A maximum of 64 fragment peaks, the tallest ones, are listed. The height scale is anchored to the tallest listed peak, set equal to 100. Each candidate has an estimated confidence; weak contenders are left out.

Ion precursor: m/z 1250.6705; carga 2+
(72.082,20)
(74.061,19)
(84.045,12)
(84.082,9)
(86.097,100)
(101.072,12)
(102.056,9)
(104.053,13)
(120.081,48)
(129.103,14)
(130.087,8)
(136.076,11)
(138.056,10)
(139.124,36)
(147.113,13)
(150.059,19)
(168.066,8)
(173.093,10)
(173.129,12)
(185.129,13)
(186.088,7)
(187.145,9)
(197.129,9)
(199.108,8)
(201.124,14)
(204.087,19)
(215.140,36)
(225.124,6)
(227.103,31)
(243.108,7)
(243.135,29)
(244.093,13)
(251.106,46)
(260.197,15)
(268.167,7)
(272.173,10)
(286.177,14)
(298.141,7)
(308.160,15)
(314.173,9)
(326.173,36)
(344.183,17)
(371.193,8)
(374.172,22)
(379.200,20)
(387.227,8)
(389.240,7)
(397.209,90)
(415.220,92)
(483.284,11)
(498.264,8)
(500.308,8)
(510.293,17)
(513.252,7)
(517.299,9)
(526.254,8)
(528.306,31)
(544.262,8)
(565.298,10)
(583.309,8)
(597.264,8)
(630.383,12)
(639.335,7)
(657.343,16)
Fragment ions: 72.082 imm V | 74.061 imm T | 84.045 imm E-H2O | 84.082 imm K-NH3 | 86.097 imm L/I | 101.072 imm Q | 102.056 a1 | 129.103 y1-H2O | 130.087 y1-NH3 | 147.113 y1 | 173.093 TA internal | 185.129 AI internal | 197.129 VP internal | 215.140 a2 | 225.124 b2-H2O | 243.135 b2 | 260.197 y2 | 268.167 ITA-H2O internal | 286.177 ITA internal | 314.173 AIE internal | 326.173 b3-H2O | 344.183 b3 | 371.193 LQE internal | 387.227 a4 | 389.240 y3 | 397.209 b4-H2O | 415.220 b4 | 500.308 a5 | 510.293 b5-H2O | 513.252 PC(pam)QL internal | 517.299 y4 | 528.306 b5 | 630.383 y5 | 639.335 b6-H2O | 657.343 b6
Top hit: EITAIESSVPC(pam)QLLESVLQELK, highly likely
Mods: propionamide on C11
Formula: C109H186N26O38S
Precursor mass error: +4.9 ppm
Matched intensity: 62%
Cleavages seen: 10 of 21
Protein's organism: Homo sapiens
Residues the ladder does not order: E1-I2, S7-V17

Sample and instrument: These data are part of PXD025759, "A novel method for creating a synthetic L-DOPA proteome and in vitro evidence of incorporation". Biological source: Homo sapiens. Sample conditions: strain: SH-SY5Y; material: cell lysate tryptic digest (pooled, untreated cells); treatment: none (unconverted control digest); dose: none. The peptides come from proteins digested with trypsin. Instrument of acquisition: Q Exactive.